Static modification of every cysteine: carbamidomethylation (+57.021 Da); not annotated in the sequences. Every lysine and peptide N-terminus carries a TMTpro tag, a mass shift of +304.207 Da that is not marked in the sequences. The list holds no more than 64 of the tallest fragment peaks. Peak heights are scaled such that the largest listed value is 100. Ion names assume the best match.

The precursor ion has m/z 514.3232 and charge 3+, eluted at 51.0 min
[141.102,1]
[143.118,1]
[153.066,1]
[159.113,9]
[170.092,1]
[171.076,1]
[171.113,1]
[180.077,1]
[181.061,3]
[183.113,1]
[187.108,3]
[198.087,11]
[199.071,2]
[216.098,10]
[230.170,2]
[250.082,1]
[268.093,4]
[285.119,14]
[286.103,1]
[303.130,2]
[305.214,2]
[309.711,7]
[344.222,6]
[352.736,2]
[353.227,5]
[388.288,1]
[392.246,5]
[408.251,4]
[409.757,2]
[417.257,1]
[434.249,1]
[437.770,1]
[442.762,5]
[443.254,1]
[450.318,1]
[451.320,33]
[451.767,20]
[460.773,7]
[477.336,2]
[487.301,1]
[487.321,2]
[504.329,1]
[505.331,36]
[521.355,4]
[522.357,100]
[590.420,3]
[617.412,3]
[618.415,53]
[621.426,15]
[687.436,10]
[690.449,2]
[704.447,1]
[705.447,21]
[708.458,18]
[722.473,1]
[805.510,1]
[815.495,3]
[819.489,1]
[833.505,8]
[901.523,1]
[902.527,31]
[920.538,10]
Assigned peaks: y1 451.320, y2 522.357, y3 621.426, y4 708.458, b1 392.246, b2 505.331, b3 618.415, b4 705.447, b5 833.505, b6 920.538, y4-H2O 690.449, y5-NH3 819.489, y5-H2O 2+ 409.757, b2-H2O 487.321, b4-H2O 687.436, b5-H2O 815.495, b6-H2O 902.527, a2 477.336, a3 590.420, a5 805.510, VA-CO internal 143.118, SV-CO internal 159.113, VA internal 171.113, SV internal 187.108, SQ-H2O internal 198.087, SQ internal 216.098, SQS-H2O internal 285.119, SQS internal 303.130, cleaved tag 305.214
Plausible peptides:
1. SLLSQSVAK - 99%
Elemental formula: C56[13C]14H123N13[15N]4O20; Theoretical neutral mass: 1539.9481 Da; Error: -0.2 ppm; Matched intensity: 81%; Protein match: Cytochrome b-c1 complex subunit 2, mitochondrial (Uqcrc2, Q9DB77); Location: 307-315; Taxon: Mus musculus; Order not shown by the fragments: none

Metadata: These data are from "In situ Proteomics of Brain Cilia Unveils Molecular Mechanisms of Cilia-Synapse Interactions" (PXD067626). Species sampled: Mus musculus. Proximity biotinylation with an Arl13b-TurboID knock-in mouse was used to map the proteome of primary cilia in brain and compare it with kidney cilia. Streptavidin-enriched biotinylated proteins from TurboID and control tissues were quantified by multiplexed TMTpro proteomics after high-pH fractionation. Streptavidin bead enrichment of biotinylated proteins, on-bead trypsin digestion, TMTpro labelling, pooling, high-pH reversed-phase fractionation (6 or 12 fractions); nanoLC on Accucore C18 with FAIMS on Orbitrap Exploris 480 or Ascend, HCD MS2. Sample details: extract: streptavidin-enriched biotinylated proteins; fraction: fraction 10. Protein cleavage by trypsin. Fragmentation was carried out by HCD.